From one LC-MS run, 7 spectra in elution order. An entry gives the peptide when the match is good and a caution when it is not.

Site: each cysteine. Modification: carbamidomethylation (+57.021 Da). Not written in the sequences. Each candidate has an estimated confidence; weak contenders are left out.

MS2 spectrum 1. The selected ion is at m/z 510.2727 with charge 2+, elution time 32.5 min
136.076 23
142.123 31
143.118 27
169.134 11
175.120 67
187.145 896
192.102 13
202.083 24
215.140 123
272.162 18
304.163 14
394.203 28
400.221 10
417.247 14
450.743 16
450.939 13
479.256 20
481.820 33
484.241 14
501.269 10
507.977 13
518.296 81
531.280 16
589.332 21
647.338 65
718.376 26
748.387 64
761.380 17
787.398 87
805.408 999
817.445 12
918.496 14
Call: TIGTETLER
Match confidence: confident
Next best: none found
Precursor mass error: +1.3 ppm
Cleavages seen: 8 of 8
Assigned peaks:
m/z 175.120: y1
m/z 187.145: a2
m/z 215.140: b2
m/z 272.162: b3
m/z 304.163: y2
m/z 394.203: y7-H2O++
m/z 400.221: y3-NH3
m/z 417.247: y3
m/z 450.743: y8-H2O++
m/z 484.241: b5-H2O
m/z 501.269: parent-H2O++
m/z 518.296: y4
m/z 647.338: y5
m/z 748.387: y6
m/z 787.398: y7-H2O
m/z 805.408: y7
m/z 918.496: y8

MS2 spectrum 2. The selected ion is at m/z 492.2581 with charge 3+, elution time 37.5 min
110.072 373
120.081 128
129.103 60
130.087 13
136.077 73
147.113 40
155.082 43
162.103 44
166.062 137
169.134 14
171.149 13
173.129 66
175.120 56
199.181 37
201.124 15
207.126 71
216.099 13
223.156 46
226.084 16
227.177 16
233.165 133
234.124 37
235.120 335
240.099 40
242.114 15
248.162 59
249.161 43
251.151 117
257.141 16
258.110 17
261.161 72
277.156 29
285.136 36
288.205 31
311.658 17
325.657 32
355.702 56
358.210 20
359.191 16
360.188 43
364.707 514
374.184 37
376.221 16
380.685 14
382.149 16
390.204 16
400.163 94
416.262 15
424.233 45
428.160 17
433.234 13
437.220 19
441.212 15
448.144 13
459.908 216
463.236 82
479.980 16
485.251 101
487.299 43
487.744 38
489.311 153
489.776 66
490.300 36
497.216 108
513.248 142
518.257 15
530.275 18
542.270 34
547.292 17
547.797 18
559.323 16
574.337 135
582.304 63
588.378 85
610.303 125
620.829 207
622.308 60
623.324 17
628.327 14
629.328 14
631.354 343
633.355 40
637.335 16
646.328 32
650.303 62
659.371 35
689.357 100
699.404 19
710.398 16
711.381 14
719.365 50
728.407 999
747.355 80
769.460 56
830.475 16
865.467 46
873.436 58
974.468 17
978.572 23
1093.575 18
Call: PHFDLHPGSAQLR
Match confidence: confident
Next best: none found
Precursor mass error: +3.2 ppm
Cleavages seen: 12 of 12
Assigned peaks:
m/z 110.072: Imm-H
m/z 120.081: Imm-F
m/z 155.082: internal PG
m/z 175.120: y1
m/z 207.126: a2
m/z 216.099: internal GSA
m/z 223.156: internal LH-CO
m/z 235.120: b2
m/z 242.114: internal PGS
m/z 251.151: internal LH
m/z 257.141: internal HF-CO
m/z 285.136: internal HF
m/z 288.205: y2
m/z 355.702: y7-H2O++
m/z 364.707: y7++
m/z 374.184: b6++
m/z 400.163: internal HFD
m/z 416.262: y3
m/z 424.233: y8-H2O++
m/z 433.234: y8++
m/z 441.212: internal PGSAQ
m/z 459.908: y12+++
m/z 487.299: y4
m/z 489.776: y9++
m/z 497.216: b4
m/z 513.248: internal HFDL
m/z 547.292: y10++
m/z 547.797: y10++ isotope
m/z 574.337: y5
m/z 582.304: a5
m/z 610.303: b5
m/z 620.829: y11++
m/z 631.354: y6
m/z 689.357: y12++
m/z 710.398: y7-H2O
m/z 711.381: y7-NH3
m/z 719.365: a6
m/z 728.407: y7
m/z 747.355: b6
m/z 865.467: y8
m/z 1093.575: y10

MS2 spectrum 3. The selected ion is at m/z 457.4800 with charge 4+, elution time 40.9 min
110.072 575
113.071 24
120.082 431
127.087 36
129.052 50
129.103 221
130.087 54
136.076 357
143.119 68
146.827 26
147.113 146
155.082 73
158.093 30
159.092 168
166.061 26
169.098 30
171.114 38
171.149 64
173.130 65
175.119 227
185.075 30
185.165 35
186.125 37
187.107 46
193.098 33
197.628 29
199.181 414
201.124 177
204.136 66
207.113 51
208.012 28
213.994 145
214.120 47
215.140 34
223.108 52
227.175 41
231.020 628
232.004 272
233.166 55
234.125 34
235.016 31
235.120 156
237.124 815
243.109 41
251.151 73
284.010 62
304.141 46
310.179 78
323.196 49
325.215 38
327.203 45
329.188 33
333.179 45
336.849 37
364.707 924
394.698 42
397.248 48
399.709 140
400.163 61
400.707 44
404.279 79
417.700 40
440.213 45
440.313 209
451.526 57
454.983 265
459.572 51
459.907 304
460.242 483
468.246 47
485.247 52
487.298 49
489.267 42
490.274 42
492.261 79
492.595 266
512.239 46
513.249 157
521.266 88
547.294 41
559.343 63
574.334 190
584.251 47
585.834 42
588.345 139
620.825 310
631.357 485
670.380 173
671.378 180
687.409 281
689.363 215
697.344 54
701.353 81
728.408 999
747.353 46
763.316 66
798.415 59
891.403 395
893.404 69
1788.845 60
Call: (+42.01)-YFPHFDLHPGSAQLR
Match confidence: confident
Next best: none found
Precursor mass error: +0.5 ppm
Cleavages seen: 9 of 14
Assigned peaks:
m/z 110.072: Imm-H
m/z 120.082: Imm-F
m/z 136.076: Imm-Y
m/z 158.093: y1-NH3
m/z 175.119: y1
m/z 364.707: y7++
m/z 400.163: internal HFD
m/z 459.907: y12+++
m/z 460.242: y12+++ isotope
m/z 487.298: y4
m/z 492.261: y13+++
m/z 513.249: internal HFDL
m/z 547.294: y10++
m/z 574.334: y5
m/z 620.825: y11++
m/z 631.357: y6
m/z 689.363: y12++
m/z 728.408: y7

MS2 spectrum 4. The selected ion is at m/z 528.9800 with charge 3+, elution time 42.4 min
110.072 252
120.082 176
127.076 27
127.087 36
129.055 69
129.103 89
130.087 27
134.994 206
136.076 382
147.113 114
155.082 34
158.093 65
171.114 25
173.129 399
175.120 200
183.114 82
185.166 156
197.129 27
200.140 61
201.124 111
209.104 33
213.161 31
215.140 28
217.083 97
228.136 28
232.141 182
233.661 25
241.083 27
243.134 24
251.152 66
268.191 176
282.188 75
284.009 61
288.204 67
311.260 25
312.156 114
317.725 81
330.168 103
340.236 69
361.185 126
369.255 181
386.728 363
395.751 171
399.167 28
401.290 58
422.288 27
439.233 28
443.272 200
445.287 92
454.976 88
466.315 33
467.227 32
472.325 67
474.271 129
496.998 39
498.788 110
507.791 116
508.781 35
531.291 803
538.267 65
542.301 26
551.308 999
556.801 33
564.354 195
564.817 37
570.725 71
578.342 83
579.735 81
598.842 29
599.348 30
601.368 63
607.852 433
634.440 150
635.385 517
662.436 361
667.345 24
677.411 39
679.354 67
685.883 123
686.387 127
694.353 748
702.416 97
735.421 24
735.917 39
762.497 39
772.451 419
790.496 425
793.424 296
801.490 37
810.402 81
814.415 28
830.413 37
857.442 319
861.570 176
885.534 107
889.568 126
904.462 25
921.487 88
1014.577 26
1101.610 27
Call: (+42.01)-LSKLSELHAYILR
Match confidence: likely
Next best: LSK(+42.01)LSELHAYILR [unlikely]
The fragments leave the site open.
Assigned peaks (top candidate):
m/z 110.072: Imm-H
m/z 136.076: Imm-Y
m/z 158.093: y1-NH3
m/z 175.120: y1
m/z 215.140: a2
m/z 243.134: b2
m/z 288.204: y2
m/z 312.156: internal LSE-H2O
m/z 330.168: internal LSE
m/z 386.728: y6++
m/z 401.290: y3
m/z 443.272: y7++
m/z 467.227: internal SELH
m/z 498.788: y8-H2O++
m/z 507.791: y8++
m/z 542.301: y9-H2O++
m/z 551.308: y9++
m/z 564.354: y4
m/z 598.842: y10-H2O++
m/z 599.348: y10-H2O++ isotope
m/z 607.852: y10++
m/z 635.385: y5
m/z 772.451: y6
m/z 885.534: y7
m/z 1014.577: y8
m/z 1101.610: y9

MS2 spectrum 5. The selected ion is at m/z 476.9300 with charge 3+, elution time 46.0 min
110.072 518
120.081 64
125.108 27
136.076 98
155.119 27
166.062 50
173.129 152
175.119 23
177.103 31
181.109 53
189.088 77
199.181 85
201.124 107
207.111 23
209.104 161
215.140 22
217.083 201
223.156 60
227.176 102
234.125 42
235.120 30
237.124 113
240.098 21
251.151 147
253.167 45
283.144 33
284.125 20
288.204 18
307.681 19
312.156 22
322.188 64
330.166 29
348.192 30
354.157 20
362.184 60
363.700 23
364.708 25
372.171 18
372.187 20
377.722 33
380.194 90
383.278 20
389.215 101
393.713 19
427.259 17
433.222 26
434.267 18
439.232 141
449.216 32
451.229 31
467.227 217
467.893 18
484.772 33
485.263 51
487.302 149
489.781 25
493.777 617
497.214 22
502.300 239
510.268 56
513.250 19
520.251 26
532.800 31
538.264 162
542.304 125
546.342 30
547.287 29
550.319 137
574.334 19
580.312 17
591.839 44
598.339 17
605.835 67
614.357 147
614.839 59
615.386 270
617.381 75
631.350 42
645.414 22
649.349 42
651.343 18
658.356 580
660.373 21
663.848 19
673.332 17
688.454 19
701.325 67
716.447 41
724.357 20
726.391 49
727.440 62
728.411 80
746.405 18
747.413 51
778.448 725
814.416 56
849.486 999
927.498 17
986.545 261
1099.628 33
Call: LSELHAYILRVD
Match confidence: probable
Next best: none found
Precursor mass error: -6.4 ppm
Cleavages seen: 9 of 11
Assigned peaks:
m/z 110.072: Imm-H
m/z 136.076: Imm-Y
m/z 173.129: a2
m/z 181.109: internal HA-CO
m/z 189.088: internal SE-CO
m/z 199.181: internal IL-CO
m/z 201.124: b2
m/z 209.104: internal HA
m/z 217.083: internal SE
m/z 223.156: internal LH-CO
m/z 227.176: internal IL
m/z 251.151: internal LH
m/z 312.156: b3-H2O
m/z 322.188: internal LHA
m/z 330.166: b3
m/z 348.192: internal AYI
m/z 362.184: internal ELH-H2O
m/z 372.171: internal HAY
m/z 372.187: y3-NH3
m/z 380.194: internal ELH
m/z 383.278: internal ILR
m/z 389.215: y3
m/z 451.229: internal ELHA
m/z 467.227: internal SELH
m/z 484.772: y8-H2O++
m/z 493.777: y8++
m/z 502.300: y4
m/z 546.342: internal YILR
m/z 550.319: y9++
m/z 580.312: b5
m/z 605.835: y10-H2O++
m/z 614.839: y10++
m/z 615.386: y5
m/z 649.349: y11-H2O++
m/z 651.343: b6
m/z 658.356: y11++
m/z 778.448: y6
m/z 814.416: b7
m/z 849.486: y7
m/z 927.498: b8
m/z 986.545: y8
m/z 1099.628: y9

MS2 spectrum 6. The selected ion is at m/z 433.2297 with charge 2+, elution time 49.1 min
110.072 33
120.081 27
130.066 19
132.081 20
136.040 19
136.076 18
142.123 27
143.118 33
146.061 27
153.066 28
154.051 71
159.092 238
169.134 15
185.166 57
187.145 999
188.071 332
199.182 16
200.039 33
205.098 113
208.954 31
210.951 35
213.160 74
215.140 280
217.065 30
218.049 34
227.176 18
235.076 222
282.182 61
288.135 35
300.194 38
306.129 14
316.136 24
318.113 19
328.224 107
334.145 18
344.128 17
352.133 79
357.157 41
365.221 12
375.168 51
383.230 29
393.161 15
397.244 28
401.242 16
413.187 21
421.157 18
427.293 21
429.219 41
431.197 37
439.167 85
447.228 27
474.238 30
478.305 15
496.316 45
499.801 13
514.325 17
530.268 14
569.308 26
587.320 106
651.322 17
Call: TIIVSM(+15.99)W
Match confidence: confident
Next best: none found
Precursor mass error: +3.8 ppm
Cleavages seen: 5 of 6
Assigned peaks:
m/z 159.092: Imm-W
m/z 185.166: internal IV-CO
m/z 187.145: a2
m/z 199.182: internal II-CO
m/z 205.098: y1
m/z 213.160: internal IV
m/z 215.140: b2
m/z 217.065: internal SM(+15.99)-H2O
m/z 227.176: internal II
m/z 235.076: internal SM(+15.99)
m/z 282.182: internal IVS-H2O
m/z 288.135: y2-CH4SO
m/z 300.194: internal IVS
m/z 316.136: internal VSM(+15.99)-H2O
m/z 328.224: b3
m/z 334.145: internal VSM(+15.99)
m/z 352.133: y2
m/z 375.168: y3-CH4SO
m/z 421.157: y3-H2O
m/z 427.293: b4
m/z 439.167: y3
m/z 447.228: internal IVSM(+15.99)
m/z 474.238: y4-CH4SO
m/z 496.316: b5-H2O
m/z 514.325: b5
m/z 587.320: y5-CH4SO
m/z 651.322: y5

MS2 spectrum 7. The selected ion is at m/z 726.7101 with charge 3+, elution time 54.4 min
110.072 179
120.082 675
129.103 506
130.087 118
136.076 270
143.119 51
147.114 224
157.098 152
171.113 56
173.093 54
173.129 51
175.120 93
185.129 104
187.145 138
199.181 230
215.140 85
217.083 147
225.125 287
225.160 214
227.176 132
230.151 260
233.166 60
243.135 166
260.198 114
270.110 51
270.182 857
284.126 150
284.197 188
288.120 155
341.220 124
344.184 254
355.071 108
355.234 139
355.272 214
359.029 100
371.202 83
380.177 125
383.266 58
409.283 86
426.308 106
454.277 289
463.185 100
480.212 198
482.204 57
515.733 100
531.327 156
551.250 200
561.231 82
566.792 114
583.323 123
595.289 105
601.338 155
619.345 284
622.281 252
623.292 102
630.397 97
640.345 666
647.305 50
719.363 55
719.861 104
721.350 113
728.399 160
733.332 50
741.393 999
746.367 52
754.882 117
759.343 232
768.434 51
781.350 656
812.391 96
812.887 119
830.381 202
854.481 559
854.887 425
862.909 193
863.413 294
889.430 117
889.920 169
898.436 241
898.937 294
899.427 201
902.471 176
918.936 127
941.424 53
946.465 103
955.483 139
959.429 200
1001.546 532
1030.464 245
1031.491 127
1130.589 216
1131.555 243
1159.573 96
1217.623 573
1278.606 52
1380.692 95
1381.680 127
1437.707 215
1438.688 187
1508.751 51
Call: VGLLATDAGYSEFLTGEGHLK
Match confidence: confident
Next best: none found
Precursor mass error: +3.7 ppm
Cleavages seen: 18 of 20
Assigned peaks:
m/z 110.072: Imm-H
m/z 120.082: Imm-F
m/z 129.103: a2
m/z 130.087: y1-NH3
m/z 136.076: Imm-Y
m/z 143.119: internal GL-CO
m/z 147.114: y1
m/z 157.098: b2
m/z 171.113: internal GL
m/z 173.093: internal AT
m/z 185.129: internal LA
m/z 187.145: internal LT-CO
m/z 199.181: internal LL-CO
m/z 215.140: internal LT
m/z 217.083: internal TD
m/z 227.176: internal LL
m/z 260.198: y2
m/z 270.110: internal ATD-H2O
m/z 270.182: b3
m/z 284.197: internal GLL
m/z 288.120: internal ATD
m/z 355.234: internal GLLA
m/z 355.272: a4
m/z 371.202: y7++
m/z 383.266: b4
m/z 454.277: y4
m/z 583.323: y5
m/z 640.345: y6
m/z 719.363: y13++
m/z 741.393: y7
m/z 746.367: y14-NH3++
m/z 754.882: y14++
m/z 812.391: y15++
m/z 812.887: y15++ isotope
m/z 854.481: y8
m/z 862.909: y16++
m/z 863.413: y16++ isotope
m/z 889.430: y17-H2O++
m/z 889.920: y17-NH3++
m/z 898.436: y17++
m/z 898.937: y17++ isotope
m/z 946.465: y18-NH3++
m/z 1001.546: y9
m/z 1130.589: y10
m/z 1159.573: b12-H2O
m/z 1217.623: y11
m/z 1380.692: y12
m/z 1508.751: y14

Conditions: The sample originates from Homo sapiens. Fragment ions were generated by HCD.